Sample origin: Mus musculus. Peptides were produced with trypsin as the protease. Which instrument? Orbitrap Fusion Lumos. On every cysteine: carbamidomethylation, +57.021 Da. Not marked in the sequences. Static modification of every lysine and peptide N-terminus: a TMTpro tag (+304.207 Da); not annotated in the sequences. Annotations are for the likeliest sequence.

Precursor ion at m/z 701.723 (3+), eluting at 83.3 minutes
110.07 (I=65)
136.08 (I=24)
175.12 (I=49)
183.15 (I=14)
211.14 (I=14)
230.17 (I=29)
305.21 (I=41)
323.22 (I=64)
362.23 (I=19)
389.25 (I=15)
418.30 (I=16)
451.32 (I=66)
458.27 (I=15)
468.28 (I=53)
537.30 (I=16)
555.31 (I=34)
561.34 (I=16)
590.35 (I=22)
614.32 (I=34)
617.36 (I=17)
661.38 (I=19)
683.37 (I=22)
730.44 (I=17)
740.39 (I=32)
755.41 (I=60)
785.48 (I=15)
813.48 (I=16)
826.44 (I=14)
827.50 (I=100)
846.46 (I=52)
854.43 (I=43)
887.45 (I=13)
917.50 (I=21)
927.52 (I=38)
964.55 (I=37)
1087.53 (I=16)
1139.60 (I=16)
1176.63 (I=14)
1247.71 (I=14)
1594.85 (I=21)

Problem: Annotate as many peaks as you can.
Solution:
y7 827.50
imm(H) 110.07
y1 175.12
whole tag 305.21
b5 927.52
y8 964.55
y6 730.44
y5 617.36
b4 813.48
b7 1139.60
b1 458.27
a4 785.48
y3 389.25
y10 1176.63

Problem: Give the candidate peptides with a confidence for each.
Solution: {"H[Oxidation]LEINPDHPIVETLR": 0.90}

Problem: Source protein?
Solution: Heat shock protein HSP 90-beta (Hsp90ab1, P11499), residues 625 to 639.